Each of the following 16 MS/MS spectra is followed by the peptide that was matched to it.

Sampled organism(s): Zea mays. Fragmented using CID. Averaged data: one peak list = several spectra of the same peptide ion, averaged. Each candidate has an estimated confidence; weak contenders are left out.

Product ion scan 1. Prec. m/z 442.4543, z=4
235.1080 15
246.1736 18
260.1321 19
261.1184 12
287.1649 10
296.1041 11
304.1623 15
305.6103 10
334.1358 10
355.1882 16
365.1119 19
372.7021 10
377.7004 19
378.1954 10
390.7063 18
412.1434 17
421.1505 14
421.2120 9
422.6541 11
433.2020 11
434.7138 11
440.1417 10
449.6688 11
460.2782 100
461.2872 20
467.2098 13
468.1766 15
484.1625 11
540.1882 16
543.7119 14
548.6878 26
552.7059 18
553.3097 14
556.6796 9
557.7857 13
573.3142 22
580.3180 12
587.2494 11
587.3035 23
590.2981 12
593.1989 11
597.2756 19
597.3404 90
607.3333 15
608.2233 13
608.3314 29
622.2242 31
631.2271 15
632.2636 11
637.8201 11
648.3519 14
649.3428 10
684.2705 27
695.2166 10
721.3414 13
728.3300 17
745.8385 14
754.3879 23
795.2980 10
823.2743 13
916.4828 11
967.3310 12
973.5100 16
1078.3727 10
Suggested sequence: FEGC(cam)YHGHADSFLVK
Reliability: 90%
Order not fixed by the main ion series: F1-E2, C4-H6, H8-S11, F12-L13, V14-K15
Fragment ions: y2+ 246.1736, b3+ 334.1358, b11+++ 421.1505, b11-H2O++ 622.2242, b11++ 631.2271, y13++ 745.8385, y8+ 916.4828, y9+ 973.5100

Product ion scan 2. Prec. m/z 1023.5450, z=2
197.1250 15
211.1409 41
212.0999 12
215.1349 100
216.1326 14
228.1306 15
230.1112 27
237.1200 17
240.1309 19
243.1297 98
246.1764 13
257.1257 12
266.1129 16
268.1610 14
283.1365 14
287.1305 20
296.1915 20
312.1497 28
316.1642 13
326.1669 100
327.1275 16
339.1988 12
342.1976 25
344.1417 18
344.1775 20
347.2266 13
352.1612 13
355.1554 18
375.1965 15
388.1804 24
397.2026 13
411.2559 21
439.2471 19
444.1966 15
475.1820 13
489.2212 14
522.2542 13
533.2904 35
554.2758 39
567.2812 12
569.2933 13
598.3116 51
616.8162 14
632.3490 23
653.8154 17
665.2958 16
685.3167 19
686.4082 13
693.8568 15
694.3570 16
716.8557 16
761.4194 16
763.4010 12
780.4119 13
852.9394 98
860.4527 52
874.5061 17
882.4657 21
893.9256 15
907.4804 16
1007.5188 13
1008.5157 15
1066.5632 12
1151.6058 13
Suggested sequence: ELVPIDLDMLQFVGESLK
Reliability: 90%
Order not fixed by the main ion series: E1-L2, I5-D8, M9-L10, Q11-F12, G14-E15, S16-K18
Fragment ions: a2+ 215.1349, b2+ 243.1297, int(PID) 326.1669, b3+ 342.1976, int(DLD) 344.1417, y3+ 347.2266, int(QFV) 375.1965, a4+ 411.2559, b4+ 439.2471, int(DLDM) 475.1820, y5+ 533.2904, int(PIDLD) 554.2758, y6+ 632.3490, int(PIDLDM) 685.3167, y7-H2O+ 761.4194, y15++ 852.9394, y8+ 907.4804, b9-H2O+ 1008.5157, y10+ 1151.6058

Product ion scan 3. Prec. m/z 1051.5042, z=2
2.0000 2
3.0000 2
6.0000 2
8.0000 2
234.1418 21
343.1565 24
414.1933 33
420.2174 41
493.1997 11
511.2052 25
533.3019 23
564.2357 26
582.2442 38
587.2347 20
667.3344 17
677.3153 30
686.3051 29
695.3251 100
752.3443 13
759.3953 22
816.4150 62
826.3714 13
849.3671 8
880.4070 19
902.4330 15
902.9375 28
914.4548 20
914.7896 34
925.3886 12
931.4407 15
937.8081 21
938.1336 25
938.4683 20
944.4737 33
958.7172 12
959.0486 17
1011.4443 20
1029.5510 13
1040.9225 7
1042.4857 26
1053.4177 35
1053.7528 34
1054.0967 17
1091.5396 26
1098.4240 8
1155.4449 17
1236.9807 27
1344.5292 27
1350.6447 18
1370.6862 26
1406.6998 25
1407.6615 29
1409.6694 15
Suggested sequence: GPSGPDAIGQMFQGPELWSK
Reliability: 99%
Order not fixed by the main ion series: G1-G4, P5-D6, P15-E16, S19-K20
Fragment ions: y2+ 234.1418, y3+ 420.2174, b6-H2O+ 493.1997, b6+ 511.2052, y4+ 533.3019, b7-H2O+ 564.2357, b7+ 582.2442, a8+ 667.3344, b8-H2O+ 677.3153, b8+ 695.3251, b9+ 752.3443, y6+ 759.3953, y7+ 816.4150, b10+ 880.4070, y16++ 902.4330, y16++ iso1 902.9375, y8+ 944.4737, b11+ 1011.4443, parent-H2O++ 1042.4857, y9+ 1091.5396, y11+ 1350.6447, y12+ 1407.6615

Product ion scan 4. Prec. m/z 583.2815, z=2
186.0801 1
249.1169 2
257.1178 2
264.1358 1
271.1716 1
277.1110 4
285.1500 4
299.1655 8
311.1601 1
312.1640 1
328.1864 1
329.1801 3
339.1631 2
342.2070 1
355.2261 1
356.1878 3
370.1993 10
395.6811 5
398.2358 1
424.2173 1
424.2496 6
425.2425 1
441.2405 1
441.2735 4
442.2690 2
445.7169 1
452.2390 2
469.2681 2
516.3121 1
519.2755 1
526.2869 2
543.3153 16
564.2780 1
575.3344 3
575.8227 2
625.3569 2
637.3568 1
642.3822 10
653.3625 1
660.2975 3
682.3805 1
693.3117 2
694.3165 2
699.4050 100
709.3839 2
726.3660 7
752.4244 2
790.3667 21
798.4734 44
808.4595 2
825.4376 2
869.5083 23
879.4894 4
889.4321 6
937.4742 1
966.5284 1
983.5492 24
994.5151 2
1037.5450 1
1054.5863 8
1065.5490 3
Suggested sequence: FEVPEM(ox)IER
Reliability: 90%
Order not fixed by the main ion series: F1-E2, M6-R9
Fragment ions: a2+ 249.1169, b2+ 277.1110, y6++ 395.6811, y4+ 564.2780, y5+ 693.3117, y6-CH4SO+ 726.3660, y6+ 790.3667, y7-CH4SO+ 825.4376, y7+ 889.4321

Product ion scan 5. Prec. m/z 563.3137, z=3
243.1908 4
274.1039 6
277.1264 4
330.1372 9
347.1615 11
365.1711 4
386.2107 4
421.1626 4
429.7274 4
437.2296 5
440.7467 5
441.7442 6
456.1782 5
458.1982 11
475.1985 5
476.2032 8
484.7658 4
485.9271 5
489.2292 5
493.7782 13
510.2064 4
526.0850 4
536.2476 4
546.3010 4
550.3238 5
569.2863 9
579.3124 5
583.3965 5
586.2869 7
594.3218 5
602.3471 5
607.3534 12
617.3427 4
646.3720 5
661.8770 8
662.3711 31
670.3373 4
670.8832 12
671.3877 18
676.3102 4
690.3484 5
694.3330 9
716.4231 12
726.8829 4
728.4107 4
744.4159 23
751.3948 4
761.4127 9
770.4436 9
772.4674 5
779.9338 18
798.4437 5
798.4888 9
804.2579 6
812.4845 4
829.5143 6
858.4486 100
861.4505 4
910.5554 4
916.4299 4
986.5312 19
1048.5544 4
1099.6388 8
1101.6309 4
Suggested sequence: EAFQIIKPDLDSLAK
Reliability: 99%
Order not fixed by the main ion series: L10-K15
Fragment ions: b3-H2O+ 330.1372, y8++ 429.7274, b4-H2O+ 458.1982, b4+ 476.2032, y9-H2O++ 484.7658, y9++ 493.7782, y10++ 550.3238, y6+ 646.3720, y12-H2O++ 661.8770, y12-NH3++ 662.3711, b12-H2O++ 670.3373, y12++ 670.8832, y12++ iso1 671.3877, b13-H2O++ 726.8829, y13++ 744.4159, y7+ 761.4127, y14++ 779.9338, b7-H2O+ 812.4845, y8+ 858.4486, y9+ 986.5312, y10+ 1099.6388

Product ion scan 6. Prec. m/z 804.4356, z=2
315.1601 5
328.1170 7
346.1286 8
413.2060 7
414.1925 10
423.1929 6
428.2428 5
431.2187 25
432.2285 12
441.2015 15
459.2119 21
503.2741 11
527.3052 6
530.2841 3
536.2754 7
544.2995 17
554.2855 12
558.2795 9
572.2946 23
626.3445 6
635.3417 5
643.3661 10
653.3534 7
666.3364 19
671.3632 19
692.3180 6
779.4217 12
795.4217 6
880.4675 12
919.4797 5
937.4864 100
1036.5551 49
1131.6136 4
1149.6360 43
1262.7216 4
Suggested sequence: GSSGGILVGTLYAGEVK
Reliability: 99%
Order not fixed by the main ion series: G1-G5, A13-K17
Fragment ions: int(SGGI) 315.1601, b5-H2O+ 328.1170, b5+ 346.1286, a6+ 431.2187, a6+ iso1 432.2285, b6-H2O+ 441.2015, b6+ 459.2119, y5+ 503.2741, a7+ 544.2995, b7-H2O+ 554.2855, b7+ 572.2946, a8+ 643.3661, b8-H2O+ 653.3534, y6+ 666.3364, b8+ 671.3632, y7+ 779.4217, parent-H2O++ 795.4217, y8+ 880.4675, y9-H2O+ 919.4797, y9+ 937.4864, y10+ 1036.5551, y11-H2O+ 1131.6136, y11+ 1149.6360, y12+ 1262.7216

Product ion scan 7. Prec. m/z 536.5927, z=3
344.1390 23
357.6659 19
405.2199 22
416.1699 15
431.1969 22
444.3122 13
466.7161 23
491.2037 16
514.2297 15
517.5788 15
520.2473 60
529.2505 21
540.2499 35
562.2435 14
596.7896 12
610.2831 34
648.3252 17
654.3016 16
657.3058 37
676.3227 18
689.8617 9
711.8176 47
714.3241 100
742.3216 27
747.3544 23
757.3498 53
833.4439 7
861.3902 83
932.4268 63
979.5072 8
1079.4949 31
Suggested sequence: GKDDIFAFGHDVMR
Reliability: 99%
Order not fixed by the main ion series: V12-R14
Fragment ions: int(DDI) 344.1390, y6++ 357.6659, y3+ 405.2199, b4+ 416.1699, y7++ 431.1969, y8++ 466.7161, int(DDIF) 491.2037, y13+++ 517.5788, y4+ 520.2473, b5+ 529.2505, y9++ 540.2499, y10++ 596.7896, a6+ 648.3252, y11++ 654.3016, y5+ 657.3058, b6+ 676.3227, y12++ 711.8176, y6+ 714.3241, b7+ 747.3544, y7+ 861.3902, y8+ 932.4268, y9+ 1079.4949

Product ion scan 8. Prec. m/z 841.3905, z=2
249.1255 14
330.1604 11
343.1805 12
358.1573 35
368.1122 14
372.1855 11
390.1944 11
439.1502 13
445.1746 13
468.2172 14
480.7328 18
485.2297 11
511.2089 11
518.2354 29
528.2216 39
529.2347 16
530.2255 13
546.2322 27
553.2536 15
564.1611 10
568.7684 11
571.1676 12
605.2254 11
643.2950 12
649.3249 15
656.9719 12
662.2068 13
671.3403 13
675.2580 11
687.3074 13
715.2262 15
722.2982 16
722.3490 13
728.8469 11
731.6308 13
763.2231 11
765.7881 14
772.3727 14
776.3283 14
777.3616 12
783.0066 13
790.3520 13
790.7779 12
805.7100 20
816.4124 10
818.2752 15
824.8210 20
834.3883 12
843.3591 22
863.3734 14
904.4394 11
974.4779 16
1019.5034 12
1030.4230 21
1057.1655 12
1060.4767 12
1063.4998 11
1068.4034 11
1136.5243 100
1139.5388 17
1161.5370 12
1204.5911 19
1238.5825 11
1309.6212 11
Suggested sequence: EVESTPAMNAVYQDK
Reliability: 90%
Order not fixed by the main ion series: E1-E3, S4-T5, A7-A10, Q13-K15
Fragment ions: a3+ 330.1604, b3+ 358.1573, y3-H2O+ 372.1855, y3+ 390.1944, a5+ 518.2354, b5-H2O+ 528.2216, b5+ 546.2322, y4+ 553.2536, y10++ 568.7684, b6+ 643.2950, b10+ 1030.4230, y10+ 1136.5243

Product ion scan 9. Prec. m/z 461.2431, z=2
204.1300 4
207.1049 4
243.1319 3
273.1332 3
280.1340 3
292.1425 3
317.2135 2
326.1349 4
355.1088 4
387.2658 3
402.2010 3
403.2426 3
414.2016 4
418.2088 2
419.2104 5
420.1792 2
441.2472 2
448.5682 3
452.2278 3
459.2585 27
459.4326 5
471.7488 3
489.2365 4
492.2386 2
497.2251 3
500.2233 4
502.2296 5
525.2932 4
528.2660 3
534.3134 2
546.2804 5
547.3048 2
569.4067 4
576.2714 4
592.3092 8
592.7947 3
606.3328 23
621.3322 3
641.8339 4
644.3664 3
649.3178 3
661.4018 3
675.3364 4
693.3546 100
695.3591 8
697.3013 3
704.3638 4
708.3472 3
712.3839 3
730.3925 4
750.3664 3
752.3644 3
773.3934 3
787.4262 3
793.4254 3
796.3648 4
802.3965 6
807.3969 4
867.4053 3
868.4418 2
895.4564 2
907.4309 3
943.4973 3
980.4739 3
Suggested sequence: EVSFGVGAR
Reliability: 90%
Order not fixed by the main ion series: E1-V2, G5-R9
Fragment ions: parent-H2O++ 452.2278, y5+ 459.2585, b5-H2O+ 502.2296, y6+ 606.3328, y7-H2O+ 675.3364, y7+ 693.3546

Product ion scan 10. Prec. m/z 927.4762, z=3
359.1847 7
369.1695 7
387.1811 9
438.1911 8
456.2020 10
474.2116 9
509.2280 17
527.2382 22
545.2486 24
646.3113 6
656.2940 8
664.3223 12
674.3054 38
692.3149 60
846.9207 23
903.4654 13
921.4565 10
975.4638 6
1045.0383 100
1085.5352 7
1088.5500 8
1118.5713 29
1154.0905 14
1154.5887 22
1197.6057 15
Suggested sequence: EGSLSAFPSVIPYHPLPAGVSVSDEPK
Reliability: 90%
Order not fixed by the main ion series: E1-L4, P8-V10, P12-L16, P17-K27
Fragment ions: a4+ 359.1847, b4-H2O+ 369.1695, b4+ 387.1811, b5-H2O+ 456.2020, b5+ 474.2116, b6-H2O+ 527.2382, b6+ 545.2486, a7+ 664.3223, b7-H2O+ 674.3054, b7+ 692.3149, y16++ 846.9207, y17++ 903.4654, parent-H2O+++ 921.4565, b10+ 975.4638, y20++ 1045.0383, y11+ 1085.5352, b11+ 1088.5500, y21++ 1118.5713, y22++ 1154.0905, y22++ iso1 1154.5887, y23++ 1197.6057

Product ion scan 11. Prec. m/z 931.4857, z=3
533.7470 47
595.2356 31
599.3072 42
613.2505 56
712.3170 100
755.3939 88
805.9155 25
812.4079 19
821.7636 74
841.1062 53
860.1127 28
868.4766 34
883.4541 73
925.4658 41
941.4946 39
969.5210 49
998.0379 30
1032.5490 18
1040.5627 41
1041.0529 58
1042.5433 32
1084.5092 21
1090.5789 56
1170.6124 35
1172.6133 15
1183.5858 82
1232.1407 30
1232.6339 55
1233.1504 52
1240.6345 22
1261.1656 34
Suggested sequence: GSAGGPGEVSLTAVLQQAEATLGVDLSHK
Reliability: 90%
Order not fixed by the main ion series: G1-S2, A3-G5, P6-E8, S10-A13, L15-Q17, A18-E19, G23-V24, D25-K29
Fragment ions: b8-H2O+ 595.2356, y5+ 599.3072, b8+ 613.2505, b9+ 712.3170, y7+ 755.3939, y8+ 868.4766, y27+++ 883.4541, parent-H2O+++ 925.4658, y9+ 969.5210, y20-NH3++ 1032.5490, y10+ 1040.5627, y20++ 1041.0529, b13+ 1084.5092, y21++ 1090.5789, b14+ 1183.5858, y24++ 1232.1407, y24++ iso1 1232.6339, y24++ iso2 1233.1504, y12+ 1240.6345

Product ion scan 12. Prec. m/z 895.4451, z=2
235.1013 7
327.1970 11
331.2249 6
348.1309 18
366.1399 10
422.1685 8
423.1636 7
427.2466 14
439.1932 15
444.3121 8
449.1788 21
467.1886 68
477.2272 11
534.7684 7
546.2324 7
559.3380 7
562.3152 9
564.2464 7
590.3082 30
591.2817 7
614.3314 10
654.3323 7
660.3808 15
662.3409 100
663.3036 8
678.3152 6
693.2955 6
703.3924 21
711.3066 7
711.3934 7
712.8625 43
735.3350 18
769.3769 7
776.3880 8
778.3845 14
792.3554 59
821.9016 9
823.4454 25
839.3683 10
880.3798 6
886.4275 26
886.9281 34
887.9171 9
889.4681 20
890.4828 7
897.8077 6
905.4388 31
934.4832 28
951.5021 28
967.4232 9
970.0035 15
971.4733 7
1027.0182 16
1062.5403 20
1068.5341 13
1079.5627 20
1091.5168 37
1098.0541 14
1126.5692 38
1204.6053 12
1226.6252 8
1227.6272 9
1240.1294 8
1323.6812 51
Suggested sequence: FSMTPFQQYTDLLAK
Reliability: 99%
Order not fixed by the main ion series: L13-K15
Fragment ions: b2+ 235.1013, y3+ 331.2249, b3-H2O+ 348.1309, b3+ 366.1399, a4+ 439.1932, y4+ 444.3121, b4-H2O+ 449.1788, b4+ 467.1886, b5-H2O+ 546.2324, y5+ 559.3380, b5+ 564.2464, y6+ 660.3808, y11++ 662.3409, b6-H2O+ 693.2955, b6+ 711.3066, y12++ 712.8625, y13-H2O++ 769.3769, y13++ 778.3845, y14++ 821.9016, y7+ 823.4454, b7+ 839.3683, parent-H2O++ 886.4275, parent-NH3++ 886.9281, y8-NH3+ 934.4832, y8+ 951.5021, b8+ 967.4232, y9-NH3+ 1062.5403, y9+ 1079.5627, y10+ 1226.6252, y10+ iso1 1227.6272, y11+ 1323.6812

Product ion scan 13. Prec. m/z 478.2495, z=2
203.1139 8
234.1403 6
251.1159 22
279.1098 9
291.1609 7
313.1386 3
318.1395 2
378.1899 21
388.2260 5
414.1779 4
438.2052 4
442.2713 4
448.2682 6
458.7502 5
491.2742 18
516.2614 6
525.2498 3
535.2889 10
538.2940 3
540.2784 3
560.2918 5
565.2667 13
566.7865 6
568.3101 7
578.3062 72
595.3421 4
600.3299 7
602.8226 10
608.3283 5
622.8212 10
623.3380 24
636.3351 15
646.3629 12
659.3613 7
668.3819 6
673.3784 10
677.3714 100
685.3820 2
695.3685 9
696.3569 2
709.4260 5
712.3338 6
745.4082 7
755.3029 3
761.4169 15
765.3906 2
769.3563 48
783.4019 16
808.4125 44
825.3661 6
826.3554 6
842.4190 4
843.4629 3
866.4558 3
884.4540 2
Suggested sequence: FMVSISGSK
Reliability: 99%
Order not fixed by the main ion series: V3-S4, I5-S6, S8-K9
Fragment ions: y2+ 234.1403, a2+ 251.1159, b2+ 279.1098, y3+ 291.1609, int(MVS) 318.1395, y5+ 491.2742, b5-H2O+ 560.2918, y7-H2O+ 659.3613, y7+ 677.3714, y8+ 808.4125

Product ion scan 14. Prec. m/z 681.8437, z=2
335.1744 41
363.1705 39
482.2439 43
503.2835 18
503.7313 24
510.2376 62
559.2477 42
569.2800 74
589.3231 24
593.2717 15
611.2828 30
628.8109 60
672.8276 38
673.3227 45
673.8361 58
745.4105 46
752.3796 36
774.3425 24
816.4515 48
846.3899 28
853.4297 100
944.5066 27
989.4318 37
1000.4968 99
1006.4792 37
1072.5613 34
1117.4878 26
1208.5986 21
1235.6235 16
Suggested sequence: GPAHFTYTNQVK
Reliability: 99%
Order not fixed by the main ion series: G1-P2, T8-N9, V11-K12
Fragment ions: a4+ 335.1744, b4+ 363.1705, a5+ 482.2439, b5+ 510.2376, b10++ 559.2477, y9++ 569.2800, y5+ 589.3231, b6-H2O+ 593.2717, b6+ 611.2828, parent-H2O++ 672.8276, parent-NH3++ 673.3227, parent-NH3++ iso1 673.8361, y6+ 752.3796, b7+ 774.3425, y7+ 853.4297, b9+ 989.4318, y8+ 1000.4968, b10+ 1117.4878, y10+ 1208.5986

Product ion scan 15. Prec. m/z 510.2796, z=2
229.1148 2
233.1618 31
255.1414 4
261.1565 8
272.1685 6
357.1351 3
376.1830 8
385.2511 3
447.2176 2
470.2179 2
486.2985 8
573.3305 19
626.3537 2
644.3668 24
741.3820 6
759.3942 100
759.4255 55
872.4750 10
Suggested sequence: FIDASTIPR
Reliability: 99%
Species: Zea mays
Order not fixed by the main ion series: P8-R9
Fragment ions: int(ID) 229.1148, a2+ 233.1618, y2-NH3+ 255.1414, b2+ 261.1565, y2+ 272.1685, b3+ 376.1830, y3+ 385.2511, b4+ 447.2176, y4+ 486.2985, y5+ 573.3305, y6-H2O+ 626.3537, y6+ 644.3668, y7-H2O+ 741.3820, y7+ 759.3942, y8+ 872.4750

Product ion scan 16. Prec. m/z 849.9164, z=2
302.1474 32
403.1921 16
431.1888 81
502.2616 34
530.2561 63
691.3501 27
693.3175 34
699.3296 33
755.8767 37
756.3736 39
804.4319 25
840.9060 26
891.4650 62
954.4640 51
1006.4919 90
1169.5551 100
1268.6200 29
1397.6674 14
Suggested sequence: GMLEVYN(deam)SLTEEGKK
Reliability: 99%
Order not fixed by the main ion series: G1-M2, T10-K15
Fragment ions: b3+ 302.1474, a4+ 403.1921, b4+ 431.1888, a5+ 502.2616, b5+ 530.2561, y6+ 691.3501, b6+ 693.3175, y12++ 699.3296, y13++ 755.8767, y13++ iso1 756.3736, y7+ 804.4319, parent-H2O++ 840.9060, y8+ 891.4650, y9+ 1006.4919, y10+ 1169.5551, y11+ 1268.6200, y12+ 1397.6674